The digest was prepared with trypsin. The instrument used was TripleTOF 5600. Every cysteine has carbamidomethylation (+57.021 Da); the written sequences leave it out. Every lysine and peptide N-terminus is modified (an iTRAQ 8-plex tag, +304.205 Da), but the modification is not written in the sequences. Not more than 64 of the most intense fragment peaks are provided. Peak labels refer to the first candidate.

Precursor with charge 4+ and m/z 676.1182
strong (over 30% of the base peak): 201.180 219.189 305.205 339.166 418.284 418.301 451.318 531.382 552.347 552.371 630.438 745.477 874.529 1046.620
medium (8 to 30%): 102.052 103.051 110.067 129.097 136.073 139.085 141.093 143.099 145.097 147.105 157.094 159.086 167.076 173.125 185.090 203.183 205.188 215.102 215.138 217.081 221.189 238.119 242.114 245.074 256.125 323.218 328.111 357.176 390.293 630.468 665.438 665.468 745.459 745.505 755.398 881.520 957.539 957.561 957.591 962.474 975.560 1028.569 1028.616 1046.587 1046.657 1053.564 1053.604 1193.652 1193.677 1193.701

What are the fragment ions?
ion	m/z
y1 +K	451.32
y2 +T	552.37
y3 +I	665.44
y5 +SE	881.52
y7 +GD	1053.56
b1 +I	418.30
b2 +L	531.38
b3 +V	630.44
b4 +D	745.48
b5 +E	874.53
b6 +T	975.56
b7 +A	1046.59
b8 +F	1193.68
b6-18	957.56
internal PSAT	357.18

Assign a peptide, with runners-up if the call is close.
ILVDETAFPSATVGDSEITK 99%

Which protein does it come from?
Dihydrolipoamide acetyltransferase component of pyruvate dehydrogenase complex (Ahy_B01g055632, A0A445AWR5), residues 154 to 173 (shared; other genes: 1).